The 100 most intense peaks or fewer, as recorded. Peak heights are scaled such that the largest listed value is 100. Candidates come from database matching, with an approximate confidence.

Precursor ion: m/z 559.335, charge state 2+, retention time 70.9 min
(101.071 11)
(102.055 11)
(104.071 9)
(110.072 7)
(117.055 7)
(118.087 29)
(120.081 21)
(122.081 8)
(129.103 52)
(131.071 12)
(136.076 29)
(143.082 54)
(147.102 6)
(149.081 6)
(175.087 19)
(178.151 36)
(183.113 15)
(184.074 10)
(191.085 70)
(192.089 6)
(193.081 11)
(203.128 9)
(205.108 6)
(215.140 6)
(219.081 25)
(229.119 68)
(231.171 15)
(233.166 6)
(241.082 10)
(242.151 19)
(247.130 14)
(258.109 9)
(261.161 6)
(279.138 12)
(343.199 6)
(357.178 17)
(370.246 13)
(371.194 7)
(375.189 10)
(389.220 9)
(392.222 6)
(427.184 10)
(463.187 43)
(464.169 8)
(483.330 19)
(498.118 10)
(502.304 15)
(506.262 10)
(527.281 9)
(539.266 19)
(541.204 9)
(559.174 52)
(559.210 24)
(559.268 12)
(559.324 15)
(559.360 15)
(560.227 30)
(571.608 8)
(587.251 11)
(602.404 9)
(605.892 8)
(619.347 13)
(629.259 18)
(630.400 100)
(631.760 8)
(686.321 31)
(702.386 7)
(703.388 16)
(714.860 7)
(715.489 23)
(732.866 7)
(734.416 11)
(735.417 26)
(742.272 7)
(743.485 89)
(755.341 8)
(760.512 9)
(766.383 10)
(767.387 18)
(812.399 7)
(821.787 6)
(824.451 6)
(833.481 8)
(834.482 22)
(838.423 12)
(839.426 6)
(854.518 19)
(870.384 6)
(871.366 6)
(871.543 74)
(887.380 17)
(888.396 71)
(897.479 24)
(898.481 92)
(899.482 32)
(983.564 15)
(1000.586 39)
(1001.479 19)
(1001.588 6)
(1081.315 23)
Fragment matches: Imm-Q (101.071) | Imm-E (102.055) | y1 (118.087) | Imm-F (120.081) | y2-H2O (229.119) | b4-H2O²⁺ (233.166) | y2 (247.130) | y3-H2O (357.178) | b3 (370.246) | int(IQE) (371.194) | y3 (375.189) | int(QLF) (389.220) | b4 (483.330) | int(LQLF) (502.304) | a5 (602.404) | b5 (630.400) | a6 (715.489) | b6 (743.485) | b7-NH3 (854.518) | b7 (871.543) | b8-NH3 (983.564) | b8 (1000.586) | b8 13C (1001.588)
Assignment: KLQLFIQEV
Probability: 0.99
Other candidates: n/a
Modified residues: none
Formula: C53H88N12O14
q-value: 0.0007
Taxon: Homo sapiens
Measured neutral mass: 1116.655 Da
Residues the ladder does not order: K1-Q3

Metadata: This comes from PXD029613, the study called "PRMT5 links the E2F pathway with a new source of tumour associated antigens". Species: Homo sapiens. The sample: strain: HCT116; material: colon cancer cells. No digest: the peptides were measured without adding a protease. Mass spectrometer used: Orbitrap Fusion Lumos.